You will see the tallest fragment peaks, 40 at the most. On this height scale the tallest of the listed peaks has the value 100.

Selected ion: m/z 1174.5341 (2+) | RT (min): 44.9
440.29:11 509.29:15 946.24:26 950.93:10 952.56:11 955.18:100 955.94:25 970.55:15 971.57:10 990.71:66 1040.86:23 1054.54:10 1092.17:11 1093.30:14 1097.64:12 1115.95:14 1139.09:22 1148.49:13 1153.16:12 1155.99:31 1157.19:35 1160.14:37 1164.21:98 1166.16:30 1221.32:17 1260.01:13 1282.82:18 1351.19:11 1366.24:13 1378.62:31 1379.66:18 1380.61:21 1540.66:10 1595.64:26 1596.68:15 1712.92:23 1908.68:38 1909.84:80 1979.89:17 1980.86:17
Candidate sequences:
1. GLVVAPTN[Deamidated]GC[Carbamidomethyl]PNLEDWDGNYR: high, 85%
Chemical formula: C101H150N28O35S
Monoisotopic mass: 2347.0539 Da
Mass error: -0.1 ppm
Protein match: Trimethylamine methyltransferase (B2M23_02255, A0AAC9QRJ9)
Neutral mass: 2347.054 Da
Annotated peaks:
440.29 b5
509.29 y4
952.56 b10-H2O
955.18 y16^2+
970.55 b10
971.57 b10 isotope
990.71 y17^2+
1054.54 y8
1378.62 y11
1379.66 y11 isotope
1595.64 y13
1596.68 y13 isotope
1908.68 y16
1979.89 y17
1980.86 y17 isotope

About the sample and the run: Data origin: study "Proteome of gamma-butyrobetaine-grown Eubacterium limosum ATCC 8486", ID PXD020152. The sample is from Eubacterium limosum. The sample: strain: ATCC 8486; genome: CP019962.1; material: cells; treatment: gamma-butyrobetaine as growth substrate; dose: 50 mM; medium: defined anaerobic low salt medium. For digestion, trypsin was used. The instrument was Orbitrap Fusion. Low-resolution MS/MS; allow 0.5 m/z on fragment masses.